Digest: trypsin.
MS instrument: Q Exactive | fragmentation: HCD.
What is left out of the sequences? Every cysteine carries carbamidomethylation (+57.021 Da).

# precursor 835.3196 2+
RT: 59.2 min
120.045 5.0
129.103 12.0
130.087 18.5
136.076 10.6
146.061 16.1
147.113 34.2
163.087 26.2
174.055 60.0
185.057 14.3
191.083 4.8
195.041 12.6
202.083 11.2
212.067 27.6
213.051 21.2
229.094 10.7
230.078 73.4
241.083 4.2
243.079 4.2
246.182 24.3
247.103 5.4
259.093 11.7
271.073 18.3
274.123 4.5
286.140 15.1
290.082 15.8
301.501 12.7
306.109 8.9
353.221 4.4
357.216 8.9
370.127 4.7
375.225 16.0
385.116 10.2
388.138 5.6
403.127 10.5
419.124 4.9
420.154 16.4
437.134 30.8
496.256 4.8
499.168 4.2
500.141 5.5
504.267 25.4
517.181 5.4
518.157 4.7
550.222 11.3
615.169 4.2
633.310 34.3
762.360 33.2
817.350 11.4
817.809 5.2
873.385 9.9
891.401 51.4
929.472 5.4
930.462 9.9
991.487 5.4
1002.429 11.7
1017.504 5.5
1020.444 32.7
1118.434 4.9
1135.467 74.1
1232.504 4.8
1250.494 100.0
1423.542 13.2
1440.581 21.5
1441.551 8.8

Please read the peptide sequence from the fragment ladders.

The 2+ precursor ion, m/z 835.3196, has neutral mass 1668.625 Da.

y ions, from the C-terminus, starting at water plus a proton (19.018):
y1 147.113: +128.095 = K
y2 246.182: +99.069 = V
y3 375.225: +129.043 = E
y4 504.267: +129.042 = E
y5 633.310: +129.043 = E
y6 762.360: +129.050 = E
y7 891.401: +129.041 = E
y8 1020.444: +129.043 = E
y9 1135.467: +115.023 = D
y10 1250.494: +115.027 = D
y11 1440.581: +190.087 = W(+3.99)
Subtract the last y ion from the whole peptide (MH+): 229.05 = a gap that fits D + N (order open)

b-ion series, N-terminus onward, starting at 1.007 (a proton):
b2 230.078: +229.071 = a gap that fits D + N (order open)
b3 420.154: +190.076 = W(+3.99)

Together the steps give [gap 229.071]W(+3.99)DDEEEEEEVK, with each open stretch written as its mass.

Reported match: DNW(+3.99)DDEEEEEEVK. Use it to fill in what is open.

229.071 = DN (calculated 229.070)
Calculated mass 1668.627 Da; observed 1668.625 Da.

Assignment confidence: 90%
Labelled peaks:
ion	m/z
y10+	1250.494
y9+	1135.467
b2+	230.078
y7+	891.401
y5+	633.310
y1+	147.113
y6+	762.360
y8+	1020.444
b2-H2O+	212.067
y4+	504.267
y2+	246.182
y11+	1440.581
b2-NH3+	213.051
y1-NH3+	130.087
b3+	420.154
y3+	375.225
y11-NH3+	1423.542
y1-H2O+	129.103
int EE	259.093
y8-H2O+	1002.429
a2+	202.083
b3-NH3+	403.127
y7-H2O+	873.385
int W(+3.99)D	306.109
y3-H2O+	357.216
int EEE	388.138
int EEEE	517.181
y9-NH3+	1118.434
int EEE-H2O	370.127
b4-NH3+	518.157
int EE-H2O	241.083